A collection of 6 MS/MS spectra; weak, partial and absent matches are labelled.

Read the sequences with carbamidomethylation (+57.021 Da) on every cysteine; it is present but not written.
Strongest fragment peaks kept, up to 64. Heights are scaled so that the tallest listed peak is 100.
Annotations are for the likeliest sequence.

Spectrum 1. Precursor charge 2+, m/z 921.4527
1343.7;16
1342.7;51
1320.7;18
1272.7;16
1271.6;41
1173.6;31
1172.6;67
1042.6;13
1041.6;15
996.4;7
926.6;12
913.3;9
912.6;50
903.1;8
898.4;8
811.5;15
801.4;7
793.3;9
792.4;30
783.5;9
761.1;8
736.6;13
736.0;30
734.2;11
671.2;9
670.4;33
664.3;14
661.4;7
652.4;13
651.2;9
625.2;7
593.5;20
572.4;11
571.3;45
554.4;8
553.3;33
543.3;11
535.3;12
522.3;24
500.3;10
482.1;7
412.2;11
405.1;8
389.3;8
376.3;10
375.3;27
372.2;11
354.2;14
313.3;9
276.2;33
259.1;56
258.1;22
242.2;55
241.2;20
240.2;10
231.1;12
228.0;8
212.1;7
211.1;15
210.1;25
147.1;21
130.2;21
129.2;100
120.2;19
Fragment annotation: {"147.1": "y1 +K", "276.2": "y2 +E", "375.3": "y3 +V", "522.3": "y4 +F", "593.5": "y5 +A", "664.3": "y6 +A", "811.5": "y7 +F", "926.6": "y8 +D", "1041.6": "y9 +D", "1172.6": "y10 +M", "1271.6": "y11 +V", "1342.7": "y12 +A", "736.0": "y13²⁺ +K", "792.4": "y14²⁺ +L", "259.1": "b2 +EQ[+0.9840]", "372.2": "b3 +L", "500.3": "b4 +K", "571.3": "b5 +A", "670.4": "b6 +V", "801.4": "b7 +M", "625.2": "b11²⁺", "1320.7": "b12 +A", "129.2": "y1-H2O", "258.1": "y2-H2O", "241.2": "b2-H2O", "354.2": "b3-H2O", "482.1": "b4-H2O", "553.3": "b5-H2O", "652.4": "b6-H2O", "231.1": "a2", "543.3": "a5", "783.5": "b7-H2O or y14-H2O²⁺", "912.6": "p-H2O²⁺", "120.2": "imm(F)", "572.4": "b5 iso1", "671.2": "b6 iso1", "1173.6": "y10 iso1", "1272.7": "y11 iso1", "1343.7": "y12 iso1"}
Interpretation: EQ[+0.9840]LKAVMDDFAAFVEK
Match probability: 0.95

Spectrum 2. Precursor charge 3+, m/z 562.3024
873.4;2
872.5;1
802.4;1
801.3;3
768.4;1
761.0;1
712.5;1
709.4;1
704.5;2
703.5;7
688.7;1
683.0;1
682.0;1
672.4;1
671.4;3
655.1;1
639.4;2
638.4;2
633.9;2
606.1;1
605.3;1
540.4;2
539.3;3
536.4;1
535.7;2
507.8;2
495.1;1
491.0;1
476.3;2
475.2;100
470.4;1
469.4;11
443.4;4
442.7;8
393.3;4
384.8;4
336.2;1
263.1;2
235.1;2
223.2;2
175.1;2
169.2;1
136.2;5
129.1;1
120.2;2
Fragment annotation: {"393.3": "y6²⁺", "475.2": "y12³⁺", "801.3": "b7", "671.4": "y5-NH3", "235.1": "a2", "442.7": "y7²⁺ or y11³⁺", "136.2": "imm(Y)", "802.4": "b7 iso1"}
Interpretation: FDPVRGEVPPRYPR
Match probability: 0.90

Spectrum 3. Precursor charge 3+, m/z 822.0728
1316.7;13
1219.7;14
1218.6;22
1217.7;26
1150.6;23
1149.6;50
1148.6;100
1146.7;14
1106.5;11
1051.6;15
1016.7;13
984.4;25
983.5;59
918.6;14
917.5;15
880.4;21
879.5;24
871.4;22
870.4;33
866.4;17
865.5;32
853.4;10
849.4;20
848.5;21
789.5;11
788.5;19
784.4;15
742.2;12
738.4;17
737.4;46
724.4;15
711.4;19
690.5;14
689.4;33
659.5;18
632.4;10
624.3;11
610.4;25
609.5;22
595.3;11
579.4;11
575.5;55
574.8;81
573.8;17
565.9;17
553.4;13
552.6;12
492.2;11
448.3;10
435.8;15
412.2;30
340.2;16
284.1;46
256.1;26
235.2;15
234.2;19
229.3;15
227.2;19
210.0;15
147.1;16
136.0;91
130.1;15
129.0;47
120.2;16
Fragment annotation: no ion series assigned
Interpretation: none found

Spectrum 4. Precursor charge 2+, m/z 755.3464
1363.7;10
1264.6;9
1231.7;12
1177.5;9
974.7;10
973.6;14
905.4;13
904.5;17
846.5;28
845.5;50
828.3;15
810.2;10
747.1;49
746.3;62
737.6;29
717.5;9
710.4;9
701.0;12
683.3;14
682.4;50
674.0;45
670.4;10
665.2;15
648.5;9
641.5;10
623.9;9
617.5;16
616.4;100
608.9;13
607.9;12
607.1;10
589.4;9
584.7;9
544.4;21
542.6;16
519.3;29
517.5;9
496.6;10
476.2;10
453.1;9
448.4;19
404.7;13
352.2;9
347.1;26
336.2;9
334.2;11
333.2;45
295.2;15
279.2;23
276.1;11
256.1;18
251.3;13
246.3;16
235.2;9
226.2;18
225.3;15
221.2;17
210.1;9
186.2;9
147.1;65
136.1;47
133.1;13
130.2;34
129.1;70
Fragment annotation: {"147.1": "y1 +K", "246.3": "y2 +V", "333.2": "y3 +S", "448.4": "y4 +D", "682.4": "y6 +YA", "845.5": "y7 +Y", "973.6": "y8 +K", "544.4": "y9²⁺ +N", "1231.7": "y11 +GS", "616.4": "y11²⁺", "674.0": "y12²⁺ +D", "279.2": "b2 +YD", "336.2": "b3 +G", "828.3": "b7", "1177.5": "b10 +YAD", "589.4": "b10²⁺", "1264.6": "b11 +S", "1363.7": "b12 +V", "129.1": "y1-H2O", "251.3": "a2", "519.3": "y5 or b5-H2O", "746.3": "p-H2O²⁺", "683.3": "y6 iso1", "846.5": "y7 iso1", "974.7": "y8 iso1"}
Interpretation: YDGSNKYYADSVK
Match probability: 0.99

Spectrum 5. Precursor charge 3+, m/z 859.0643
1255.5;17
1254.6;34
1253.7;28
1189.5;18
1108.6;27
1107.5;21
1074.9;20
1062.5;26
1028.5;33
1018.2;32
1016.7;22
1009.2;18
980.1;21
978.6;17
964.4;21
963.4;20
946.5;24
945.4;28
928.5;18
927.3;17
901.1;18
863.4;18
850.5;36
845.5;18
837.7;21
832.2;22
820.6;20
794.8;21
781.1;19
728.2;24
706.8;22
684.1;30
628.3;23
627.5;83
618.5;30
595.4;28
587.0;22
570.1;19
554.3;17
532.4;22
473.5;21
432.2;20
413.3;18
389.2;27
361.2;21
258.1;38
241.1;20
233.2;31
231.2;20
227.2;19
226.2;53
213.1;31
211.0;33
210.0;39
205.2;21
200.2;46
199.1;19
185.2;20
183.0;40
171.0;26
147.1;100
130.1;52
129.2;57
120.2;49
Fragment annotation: no ion series assigned
Interpretation: no peptide assigned

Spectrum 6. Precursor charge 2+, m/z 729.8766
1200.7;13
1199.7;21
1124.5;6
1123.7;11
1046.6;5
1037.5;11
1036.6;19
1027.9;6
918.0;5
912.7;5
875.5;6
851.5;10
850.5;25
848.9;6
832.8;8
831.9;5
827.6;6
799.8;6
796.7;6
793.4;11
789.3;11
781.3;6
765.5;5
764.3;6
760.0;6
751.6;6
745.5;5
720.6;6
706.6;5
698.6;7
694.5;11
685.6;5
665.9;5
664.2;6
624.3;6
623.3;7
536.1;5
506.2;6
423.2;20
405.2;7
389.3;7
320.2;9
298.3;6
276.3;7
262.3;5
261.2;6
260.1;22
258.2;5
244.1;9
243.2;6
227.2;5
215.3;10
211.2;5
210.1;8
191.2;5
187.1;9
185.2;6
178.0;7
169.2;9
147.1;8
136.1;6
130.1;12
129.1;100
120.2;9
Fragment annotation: {"147.1": "y1 +K", "276.3": "y2 +Q[+0.9840]", "389.3": "y3 +L", "623.3": "y5 +SF", "694.5": "y6 +A", "793.4": "y7 +V", "850.5": "y8 +G", "1036.6": "y9 +W", "1199.7": "y10 +Y", "260.1": "b2 +MK", "423.2": "b3 +Y", "129.1": "y1-H2O", "258.2": "y2-H2O", "243.2": "b2-NH3", "405.2": "b3-H2O", "120.2": "imm(F)", "136.1": "imm(Y)", "851.5": "y8 iso1", "1037.5": "y9 iso1", "1200.7": "y10 iso1"}
Interpretation: MKYWGVASFLQ[+0.9840]K
Match probability: 0.99

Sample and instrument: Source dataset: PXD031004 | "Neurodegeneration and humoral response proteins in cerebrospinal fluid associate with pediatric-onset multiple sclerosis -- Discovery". The sample was taken from Homo sapiens. Proteins were subjected to digestion with trypsin. Run on Orbitrap Fusion. Fragment masses are of low resolution, good to about 0.5 m/z.